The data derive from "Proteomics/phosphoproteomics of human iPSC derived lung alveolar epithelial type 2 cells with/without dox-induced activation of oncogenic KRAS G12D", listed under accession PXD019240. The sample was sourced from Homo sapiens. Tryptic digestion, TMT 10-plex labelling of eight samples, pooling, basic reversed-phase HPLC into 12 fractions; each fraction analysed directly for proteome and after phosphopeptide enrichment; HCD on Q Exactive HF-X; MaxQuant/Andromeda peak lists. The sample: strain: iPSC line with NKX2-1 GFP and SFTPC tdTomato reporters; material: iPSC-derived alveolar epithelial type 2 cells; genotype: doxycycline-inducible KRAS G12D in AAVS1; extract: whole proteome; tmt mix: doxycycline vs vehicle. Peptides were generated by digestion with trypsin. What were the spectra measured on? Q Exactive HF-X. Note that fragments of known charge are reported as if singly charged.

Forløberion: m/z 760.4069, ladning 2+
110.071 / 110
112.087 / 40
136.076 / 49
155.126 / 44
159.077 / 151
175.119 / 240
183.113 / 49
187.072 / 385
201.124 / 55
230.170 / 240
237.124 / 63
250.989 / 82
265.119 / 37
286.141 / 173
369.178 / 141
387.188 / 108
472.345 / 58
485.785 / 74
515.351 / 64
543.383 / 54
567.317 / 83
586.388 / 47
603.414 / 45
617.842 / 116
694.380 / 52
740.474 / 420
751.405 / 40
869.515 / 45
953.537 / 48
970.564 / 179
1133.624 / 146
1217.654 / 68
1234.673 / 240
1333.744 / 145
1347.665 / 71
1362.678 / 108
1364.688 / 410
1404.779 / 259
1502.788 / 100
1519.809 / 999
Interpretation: DAVTYTEHAK(+229.16)R, 0.99
Modified residues: a TMT 6/10/11-plex tag on K10 | Formula: C63[13C]4H107N18[15N]O21 | Mass error: -0.1 ppm | Intensity explained: 84% | Bonds covered: 9 of 10 | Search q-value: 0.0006 | From protein: Histone H4 (H4C1, P62805) | Residues: 69-79 | Species: Homo sapiens
Marked peaks:
110.071 / 110 "Imm-H"
112.087 / 40 "Imm-R-NH3"
136.076 / 49 "Imm-Y"
155.126 / 44 "?"
159.077 / 151 "a2+"
175.119 / 240 "y1+"
183.113 / 49 "int(VT-H2O)"
187.072 / 385 "b2+"
201.124 / 55 "int(VT)"
230.170 / 240 "cleaved tag"
237.124 / 63 "int(TY-CO)"
250.989 / 82 "?"
265.119 / 37 "int(TY)"
286.141 / 173 "b3+"
369.178 / 141 "b4-H2O+"
387.188 / 108 "b4+"
472.345 / 58 "?"
485.785 / 74 "y6++"
515.351 / 64 "y2-NH3+"
543.383 / 54 "?"
567.317 / 83 "y7++"
586.388 / 47 "y3-NH3+"
603.414 / 45 "y3+"
617.842 / 116 "y8++"
694.380 / 52 "y10-NH3++"
740.474 / 420 "y4+"
751.405 / 40 "precursor-H2O++"
869.515 / 45 "y5+"
953.537 / 48 "y6-NH3+"
970.564 / 179 "y6+"
1133.624 / 146 "y7+"
1217.654 / 68 "y8-NH3+"
1234.673 / 240 "y8+"
1333.744 / 145 "y9+"
1347.665 / 71 "?"
1362.678 / 108 "?"
1364.688 / 410 "?"
1404.779 / 259 "y10+"
1502.788 / 100 "?"
1519.809 / 999 "precursor+"